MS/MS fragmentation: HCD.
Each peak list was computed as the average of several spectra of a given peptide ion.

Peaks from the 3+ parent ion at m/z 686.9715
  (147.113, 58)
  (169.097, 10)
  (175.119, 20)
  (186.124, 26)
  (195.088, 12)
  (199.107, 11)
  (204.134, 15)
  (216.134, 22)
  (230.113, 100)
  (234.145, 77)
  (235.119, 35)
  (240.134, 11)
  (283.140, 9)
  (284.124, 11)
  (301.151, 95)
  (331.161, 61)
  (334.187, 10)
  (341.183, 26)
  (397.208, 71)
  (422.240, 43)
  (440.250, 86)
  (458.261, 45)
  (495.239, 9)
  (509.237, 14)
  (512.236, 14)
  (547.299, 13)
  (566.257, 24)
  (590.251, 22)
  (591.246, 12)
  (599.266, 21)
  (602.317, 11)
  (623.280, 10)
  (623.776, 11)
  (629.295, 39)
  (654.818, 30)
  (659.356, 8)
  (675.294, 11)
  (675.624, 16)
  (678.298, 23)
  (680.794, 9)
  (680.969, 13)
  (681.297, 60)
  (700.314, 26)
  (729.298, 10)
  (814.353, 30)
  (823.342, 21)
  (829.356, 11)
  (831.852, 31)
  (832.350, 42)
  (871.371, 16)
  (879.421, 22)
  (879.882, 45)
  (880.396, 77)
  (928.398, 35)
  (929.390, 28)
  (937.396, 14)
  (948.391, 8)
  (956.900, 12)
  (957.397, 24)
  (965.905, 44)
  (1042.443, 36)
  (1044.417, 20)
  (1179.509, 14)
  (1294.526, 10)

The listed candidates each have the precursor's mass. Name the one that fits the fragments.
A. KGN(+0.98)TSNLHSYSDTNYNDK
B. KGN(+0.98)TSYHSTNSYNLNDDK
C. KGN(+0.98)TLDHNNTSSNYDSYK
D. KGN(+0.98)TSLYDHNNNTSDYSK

Candidate D. Matched b and y ions stand at 8 for A, 8 for B, 13 for C and 27 for D.

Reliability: 0.99
Annotated peaks: 147.113 = y1, 169.097 = b2-NH3, 186.124 = b2, 199.107 = y3++, 216.134 = y2-H2O, 234.145 = y2, 283.140 = b3-H2O, 284.124 = b3-NH3, 301.151 = b3, 397.208 = y3, 509.237 = b9++, 512.236 = y4, 566.257 = b10++, 590.251 = y10++, 599.266 = y5, 602.317 = b6, 623.280 = b11++, 623.776 = b11++ iso1, 680.969 = p-H2O+++, 681.297 = p-NH3+++, 700.314 = y6, 729.298 = y12++, 814.353 = y7, 823.342 = b15-NH3++, 829.356 = y14++, 831.852 = b15++, 832.350 = b15++ iso1, 871.371 = y15-NH3++, 879.882 = y15++, 880.396 = b8, 928.398 = y8, 929.390 = y8 iso1, 937.396 = y16++, 948.391 = b17-NH3++, 956.900 = b17++, 957.397 = y17-NH3++, 965.905 = y17++, 1042.443 = y9, 1179.509 = y10, 1294.526 = y11